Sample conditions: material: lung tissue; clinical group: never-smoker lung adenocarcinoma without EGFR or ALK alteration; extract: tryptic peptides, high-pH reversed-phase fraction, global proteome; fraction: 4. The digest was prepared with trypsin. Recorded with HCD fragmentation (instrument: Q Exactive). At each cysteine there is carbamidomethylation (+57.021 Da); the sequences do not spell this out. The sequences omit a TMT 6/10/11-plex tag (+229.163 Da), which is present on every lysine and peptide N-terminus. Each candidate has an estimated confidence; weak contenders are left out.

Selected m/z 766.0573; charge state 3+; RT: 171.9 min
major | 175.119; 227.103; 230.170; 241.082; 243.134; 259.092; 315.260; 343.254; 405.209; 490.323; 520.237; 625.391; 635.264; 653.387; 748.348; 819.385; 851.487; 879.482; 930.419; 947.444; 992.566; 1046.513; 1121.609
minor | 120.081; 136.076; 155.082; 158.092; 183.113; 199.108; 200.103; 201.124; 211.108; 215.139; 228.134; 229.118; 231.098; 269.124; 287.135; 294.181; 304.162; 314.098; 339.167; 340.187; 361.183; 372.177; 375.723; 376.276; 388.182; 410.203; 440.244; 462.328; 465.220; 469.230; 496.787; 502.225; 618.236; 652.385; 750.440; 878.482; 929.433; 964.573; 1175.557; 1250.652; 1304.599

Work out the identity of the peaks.
120.08 imm(F); 136.08 imm(Y); 158.09 y1-NH3; 175.12 y1; 199.11 internal PE-CO; 200.10 internal QA; 201.12 internal EV-CO; 211.11 internal EV-H2O; 215.14 internal EI-CO; 227.10 internal PE; 228.13 internal VQ; 229.12 internal EV; 230.17 whole tag; 231.10 internal TE; 241.08 internal EE-H2O; 243.13 internal EI; 259.09 internal EE; 287.14 y2-NH3; 304.16 y2; 315.26 a1; 340.19 internal PEI; 343.25 b1; 372.18 internal EIE; 388.18 y3-NH3; 405.21 y3; 462.33 a2; 465.22 y8-H2O++; 469.23 internal PEIE; 490.32 b2; 502.23 y4-H2O; 520.24 y4; 618.24 y5-NH3; 625.39 a3; 635.26 y5; 653.39 b3; 748.35 y6; 750.44 b4; 819.39 y7; 851.49 a5; 879.48 b5; 929.43 y8-H2O; 930.42 y8-NH3; 947.44 y8; 964.57 a6; 992.57 b6; 1046.51 y9; 1121.61 b7; 1175.56 y10; 1250.65 b8; 1304.60 y11

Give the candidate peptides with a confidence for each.
1) IFYPEIEEVQALDDTER (very strong, 99%)

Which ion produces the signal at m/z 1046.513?
Peak at m/z 1046.513, assigned y9: the last 9 residues (VQALDDTER), charge 1+.

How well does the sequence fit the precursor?
The mass error is +1.2 ppm, as the calculated m/z is 766.0564.